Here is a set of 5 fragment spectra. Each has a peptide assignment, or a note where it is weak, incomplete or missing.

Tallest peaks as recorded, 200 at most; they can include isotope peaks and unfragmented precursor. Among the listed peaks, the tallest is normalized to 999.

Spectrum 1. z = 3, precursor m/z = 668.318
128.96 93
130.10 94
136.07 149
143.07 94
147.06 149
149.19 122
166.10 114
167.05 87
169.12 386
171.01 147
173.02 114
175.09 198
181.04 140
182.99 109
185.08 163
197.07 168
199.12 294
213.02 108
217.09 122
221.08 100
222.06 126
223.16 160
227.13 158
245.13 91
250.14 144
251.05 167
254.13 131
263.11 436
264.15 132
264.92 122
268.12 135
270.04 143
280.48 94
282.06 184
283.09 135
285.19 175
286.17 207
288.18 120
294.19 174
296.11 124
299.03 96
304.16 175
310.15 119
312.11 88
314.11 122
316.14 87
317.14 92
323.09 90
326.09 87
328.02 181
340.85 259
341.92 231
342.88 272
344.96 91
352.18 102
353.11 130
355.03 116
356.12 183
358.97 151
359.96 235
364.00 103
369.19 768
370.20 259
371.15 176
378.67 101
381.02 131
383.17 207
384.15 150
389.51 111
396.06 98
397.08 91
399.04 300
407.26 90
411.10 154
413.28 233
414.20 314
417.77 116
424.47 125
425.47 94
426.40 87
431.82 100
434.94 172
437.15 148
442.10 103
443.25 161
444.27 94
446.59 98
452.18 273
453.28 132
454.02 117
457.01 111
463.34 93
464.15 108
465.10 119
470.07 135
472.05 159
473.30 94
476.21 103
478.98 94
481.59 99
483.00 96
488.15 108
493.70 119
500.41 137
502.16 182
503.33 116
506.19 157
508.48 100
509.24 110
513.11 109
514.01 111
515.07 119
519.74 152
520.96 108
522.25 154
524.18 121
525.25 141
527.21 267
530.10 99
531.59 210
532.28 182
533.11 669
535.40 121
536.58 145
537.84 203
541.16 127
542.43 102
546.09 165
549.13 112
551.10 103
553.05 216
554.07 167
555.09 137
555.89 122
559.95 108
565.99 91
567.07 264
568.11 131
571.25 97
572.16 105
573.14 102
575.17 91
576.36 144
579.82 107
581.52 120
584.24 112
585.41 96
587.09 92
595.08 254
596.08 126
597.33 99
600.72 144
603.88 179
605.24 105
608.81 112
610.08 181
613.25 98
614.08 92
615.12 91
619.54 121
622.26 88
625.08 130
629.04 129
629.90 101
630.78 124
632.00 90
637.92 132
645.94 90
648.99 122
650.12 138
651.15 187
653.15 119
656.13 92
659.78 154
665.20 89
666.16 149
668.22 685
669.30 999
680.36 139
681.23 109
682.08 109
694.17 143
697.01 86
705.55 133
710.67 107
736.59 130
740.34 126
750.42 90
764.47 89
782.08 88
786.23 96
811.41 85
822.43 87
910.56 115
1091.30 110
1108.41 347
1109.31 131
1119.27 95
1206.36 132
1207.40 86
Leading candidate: ESSIIAPVPTEDVDT[Phospho]PPR
P(correct): 90%
Other contenders: ESSIIAPVPT[Phospho]EDVDTPPR (confidence 10%)
Identified fragments (best match): y1 at 175.09; b2-H2O at 199.12; b2 at 217.09; b3 at 304.16; y3 at 369.19; y3 isotope at 370.20; b4-H2O or b8++ at 399.04; y4-H3PO4 at 452.18; y10++ at 603.88; y5 at 665.20; y6 at 764.47

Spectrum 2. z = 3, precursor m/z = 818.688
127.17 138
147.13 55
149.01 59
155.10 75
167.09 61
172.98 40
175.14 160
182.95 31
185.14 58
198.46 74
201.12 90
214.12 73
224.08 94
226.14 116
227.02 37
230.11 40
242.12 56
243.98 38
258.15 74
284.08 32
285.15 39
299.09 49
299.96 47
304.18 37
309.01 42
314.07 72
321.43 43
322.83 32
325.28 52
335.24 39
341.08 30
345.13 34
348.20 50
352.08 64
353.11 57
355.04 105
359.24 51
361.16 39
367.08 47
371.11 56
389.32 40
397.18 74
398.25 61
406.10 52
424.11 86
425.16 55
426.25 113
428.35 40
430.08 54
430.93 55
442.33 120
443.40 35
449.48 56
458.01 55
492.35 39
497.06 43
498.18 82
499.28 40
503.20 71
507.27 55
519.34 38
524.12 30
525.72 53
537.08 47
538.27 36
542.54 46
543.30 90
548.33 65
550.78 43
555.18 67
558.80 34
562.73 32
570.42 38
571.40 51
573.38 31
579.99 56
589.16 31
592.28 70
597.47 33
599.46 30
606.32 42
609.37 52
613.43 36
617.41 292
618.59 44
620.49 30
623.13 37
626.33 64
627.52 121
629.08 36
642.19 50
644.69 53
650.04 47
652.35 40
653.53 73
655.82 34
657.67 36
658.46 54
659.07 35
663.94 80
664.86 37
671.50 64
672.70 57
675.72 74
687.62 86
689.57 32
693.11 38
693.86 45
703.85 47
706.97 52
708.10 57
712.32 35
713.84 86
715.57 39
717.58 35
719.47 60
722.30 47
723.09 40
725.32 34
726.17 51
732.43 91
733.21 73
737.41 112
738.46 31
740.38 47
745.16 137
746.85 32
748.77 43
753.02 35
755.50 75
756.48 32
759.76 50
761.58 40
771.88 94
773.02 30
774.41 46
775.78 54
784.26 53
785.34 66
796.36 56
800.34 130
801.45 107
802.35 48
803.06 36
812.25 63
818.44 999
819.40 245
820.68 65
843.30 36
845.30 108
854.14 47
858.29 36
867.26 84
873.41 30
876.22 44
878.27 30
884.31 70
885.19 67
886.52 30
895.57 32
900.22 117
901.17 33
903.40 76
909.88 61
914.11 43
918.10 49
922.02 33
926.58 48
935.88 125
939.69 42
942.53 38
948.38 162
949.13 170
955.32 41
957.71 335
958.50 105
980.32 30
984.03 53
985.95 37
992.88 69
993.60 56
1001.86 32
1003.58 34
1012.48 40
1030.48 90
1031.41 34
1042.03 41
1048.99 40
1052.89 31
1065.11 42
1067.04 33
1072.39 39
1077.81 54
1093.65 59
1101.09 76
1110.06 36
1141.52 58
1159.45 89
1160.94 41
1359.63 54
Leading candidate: no confident match

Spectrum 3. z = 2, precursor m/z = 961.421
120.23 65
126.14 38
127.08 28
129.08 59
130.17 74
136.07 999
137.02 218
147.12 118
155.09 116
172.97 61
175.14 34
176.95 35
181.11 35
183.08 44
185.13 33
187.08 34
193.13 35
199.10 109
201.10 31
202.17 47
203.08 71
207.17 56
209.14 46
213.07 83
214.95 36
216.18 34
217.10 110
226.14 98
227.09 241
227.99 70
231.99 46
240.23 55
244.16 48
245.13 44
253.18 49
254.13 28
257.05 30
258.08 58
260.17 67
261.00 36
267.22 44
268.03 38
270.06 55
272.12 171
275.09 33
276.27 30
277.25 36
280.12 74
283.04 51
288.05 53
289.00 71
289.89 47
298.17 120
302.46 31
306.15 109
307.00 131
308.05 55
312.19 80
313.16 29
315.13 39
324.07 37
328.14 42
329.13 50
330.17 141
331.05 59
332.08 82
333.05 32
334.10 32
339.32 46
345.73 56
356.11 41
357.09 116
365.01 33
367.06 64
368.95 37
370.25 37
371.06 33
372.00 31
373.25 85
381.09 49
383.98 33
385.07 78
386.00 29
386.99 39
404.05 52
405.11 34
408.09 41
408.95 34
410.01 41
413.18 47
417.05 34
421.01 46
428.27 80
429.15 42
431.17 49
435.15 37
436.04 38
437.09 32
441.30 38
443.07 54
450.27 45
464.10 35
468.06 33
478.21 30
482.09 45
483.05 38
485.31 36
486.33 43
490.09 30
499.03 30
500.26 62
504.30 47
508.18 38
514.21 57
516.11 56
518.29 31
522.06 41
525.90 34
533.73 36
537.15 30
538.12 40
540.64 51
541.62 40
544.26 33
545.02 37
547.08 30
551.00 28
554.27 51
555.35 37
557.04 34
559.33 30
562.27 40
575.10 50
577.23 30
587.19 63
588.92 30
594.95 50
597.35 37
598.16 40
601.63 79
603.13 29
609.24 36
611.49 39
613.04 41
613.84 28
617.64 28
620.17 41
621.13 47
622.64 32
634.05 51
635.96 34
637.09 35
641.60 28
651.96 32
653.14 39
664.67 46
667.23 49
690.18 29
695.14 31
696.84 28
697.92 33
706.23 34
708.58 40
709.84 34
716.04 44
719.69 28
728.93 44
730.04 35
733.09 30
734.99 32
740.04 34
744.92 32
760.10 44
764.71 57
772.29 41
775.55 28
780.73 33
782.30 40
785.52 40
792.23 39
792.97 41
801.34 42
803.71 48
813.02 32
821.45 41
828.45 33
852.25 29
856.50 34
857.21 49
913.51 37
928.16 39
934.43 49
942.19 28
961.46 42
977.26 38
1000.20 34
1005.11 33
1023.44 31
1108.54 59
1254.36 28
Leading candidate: unidentified

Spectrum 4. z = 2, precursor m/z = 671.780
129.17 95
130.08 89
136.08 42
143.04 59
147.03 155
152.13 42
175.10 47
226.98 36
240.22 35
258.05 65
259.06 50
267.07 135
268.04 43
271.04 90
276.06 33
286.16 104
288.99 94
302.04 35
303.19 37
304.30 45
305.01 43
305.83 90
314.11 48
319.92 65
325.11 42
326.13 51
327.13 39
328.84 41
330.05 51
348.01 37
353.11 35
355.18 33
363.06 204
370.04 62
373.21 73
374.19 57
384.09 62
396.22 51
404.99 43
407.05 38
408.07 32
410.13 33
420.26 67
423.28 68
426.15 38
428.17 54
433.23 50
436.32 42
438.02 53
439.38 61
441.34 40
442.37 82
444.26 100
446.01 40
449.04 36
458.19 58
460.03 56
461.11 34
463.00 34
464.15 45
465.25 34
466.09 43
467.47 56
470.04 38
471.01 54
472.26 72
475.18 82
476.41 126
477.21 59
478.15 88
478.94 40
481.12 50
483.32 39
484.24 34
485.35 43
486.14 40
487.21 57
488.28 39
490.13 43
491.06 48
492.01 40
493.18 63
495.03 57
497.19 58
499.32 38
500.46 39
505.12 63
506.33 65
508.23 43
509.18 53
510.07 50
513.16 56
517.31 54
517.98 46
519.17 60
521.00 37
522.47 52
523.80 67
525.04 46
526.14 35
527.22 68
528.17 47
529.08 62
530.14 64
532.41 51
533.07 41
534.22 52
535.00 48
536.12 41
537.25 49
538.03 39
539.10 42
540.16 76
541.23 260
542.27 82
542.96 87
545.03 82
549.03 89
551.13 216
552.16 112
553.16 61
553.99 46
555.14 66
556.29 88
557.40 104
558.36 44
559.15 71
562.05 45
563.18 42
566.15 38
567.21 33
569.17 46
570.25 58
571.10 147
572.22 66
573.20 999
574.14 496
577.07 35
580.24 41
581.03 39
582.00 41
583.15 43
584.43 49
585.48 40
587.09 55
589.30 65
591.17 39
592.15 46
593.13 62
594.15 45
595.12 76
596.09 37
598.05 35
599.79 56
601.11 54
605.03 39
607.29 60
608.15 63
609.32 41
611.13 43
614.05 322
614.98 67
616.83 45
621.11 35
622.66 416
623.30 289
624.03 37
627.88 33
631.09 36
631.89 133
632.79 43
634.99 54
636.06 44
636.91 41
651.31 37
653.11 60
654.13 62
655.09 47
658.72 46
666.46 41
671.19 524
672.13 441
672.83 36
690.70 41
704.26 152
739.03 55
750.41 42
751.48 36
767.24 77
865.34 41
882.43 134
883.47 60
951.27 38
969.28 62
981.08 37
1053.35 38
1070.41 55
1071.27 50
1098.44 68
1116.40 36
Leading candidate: RESVS[Phospho]PEDSEK
P(correct): 95%
Identified fragments: a1 or y1-H2O at 129.17; y1 at 147.03; b5-H3PO4++ at 271.04; y2 at 276.06; b2 at 286.16; y3 at 363.06; b3 at 373.21; a4 at 444.26; b4 at 472.26; y4 at 478.15; b5-H3PO4 at 541.23; b5-H3PO4 isotope at 542.27; precursor-H3PO4++ at 622.66; y6 at 704.26; b7-H3PO4 at 767.24; b7 at 865.34; b8-H3PO4 at 882.43; b8-H3PO4 isotope at 883.47; b9-H3PO4 at 969.28; b10-H3PO4 at 1098.44

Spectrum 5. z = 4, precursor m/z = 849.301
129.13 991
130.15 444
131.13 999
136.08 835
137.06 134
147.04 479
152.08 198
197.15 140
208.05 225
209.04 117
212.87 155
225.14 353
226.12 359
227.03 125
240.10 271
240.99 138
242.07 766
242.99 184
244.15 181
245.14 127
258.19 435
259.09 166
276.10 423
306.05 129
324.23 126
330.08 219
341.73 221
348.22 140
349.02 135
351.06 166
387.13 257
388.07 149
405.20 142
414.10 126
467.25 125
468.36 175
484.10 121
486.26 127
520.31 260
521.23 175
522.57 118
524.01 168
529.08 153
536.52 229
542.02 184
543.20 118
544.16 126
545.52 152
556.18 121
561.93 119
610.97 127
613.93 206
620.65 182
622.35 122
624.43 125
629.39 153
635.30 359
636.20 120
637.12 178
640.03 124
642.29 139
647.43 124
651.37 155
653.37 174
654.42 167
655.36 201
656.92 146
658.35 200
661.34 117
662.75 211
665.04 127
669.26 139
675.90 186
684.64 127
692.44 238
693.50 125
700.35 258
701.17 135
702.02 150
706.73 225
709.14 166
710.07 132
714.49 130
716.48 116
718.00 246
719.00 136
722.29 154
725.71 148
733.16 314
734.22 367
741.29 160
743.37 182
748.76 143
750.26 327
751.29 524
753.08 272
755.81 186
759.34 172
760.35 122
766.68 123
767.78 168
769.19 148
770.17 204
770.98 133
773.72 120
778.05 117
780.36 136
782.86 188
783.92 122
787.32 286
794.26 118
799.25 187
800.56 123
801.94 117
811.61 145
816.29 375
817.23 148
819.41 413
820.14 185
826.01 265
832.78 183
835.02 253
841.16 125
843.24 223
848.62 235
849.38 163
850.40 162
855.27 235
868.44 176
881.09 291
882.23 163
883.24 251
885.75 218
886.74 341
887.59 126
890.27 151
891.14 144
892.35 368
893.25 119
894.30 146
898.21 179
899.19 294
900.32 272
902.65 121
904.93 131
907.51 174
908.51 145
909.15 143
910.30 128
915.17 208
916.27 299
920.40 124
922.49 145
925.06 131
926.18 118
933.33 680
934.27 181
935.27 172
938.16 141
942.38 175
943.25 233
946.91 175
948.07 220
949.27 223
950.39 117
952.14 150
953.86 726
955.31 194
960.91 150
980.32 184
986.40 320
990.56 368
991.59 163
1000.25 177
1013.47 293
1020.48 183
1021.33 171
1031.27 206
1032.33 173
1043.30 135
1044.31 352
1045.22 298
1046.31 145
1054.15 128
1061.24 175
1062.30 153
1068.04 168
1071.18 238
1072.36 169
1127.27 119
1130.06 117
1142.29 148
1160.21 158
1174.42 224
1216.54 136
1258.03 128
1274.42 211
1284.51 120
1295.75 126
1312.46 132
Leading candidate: LQNS[Phospho]DDEDREQGS[Phospho]DEDKLQNS[Phospho]DDDEEK isolated at M+1
P(correct): 98%
Identified fragments: y1-H2O at 129.13; y1 at 147.04; b2 at 242.07; y2 at 276.10; y3 at 405.20; y5 at 635.30; y5 isotope at 636.20; y6-NH3 at 733.16; b12++ at 734.22; y6 at 750.26; y8-H3PO4 at 933.33; y8-H3PO4 isotope at 934.27; y8 at 1031.27; y10-H3PO4 at 1174.42

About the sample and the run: Origin (species): Mus musculus. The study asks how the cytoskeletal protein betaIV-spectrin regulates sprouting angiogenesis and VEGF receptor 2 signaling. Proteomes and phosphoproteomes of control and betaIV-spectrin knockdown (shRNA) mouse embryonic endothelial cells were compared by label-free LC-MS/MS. Instrument used: Orbitrap Fusion Lumos. Fragment masses are of low resolution, good to about 0.5 m/z.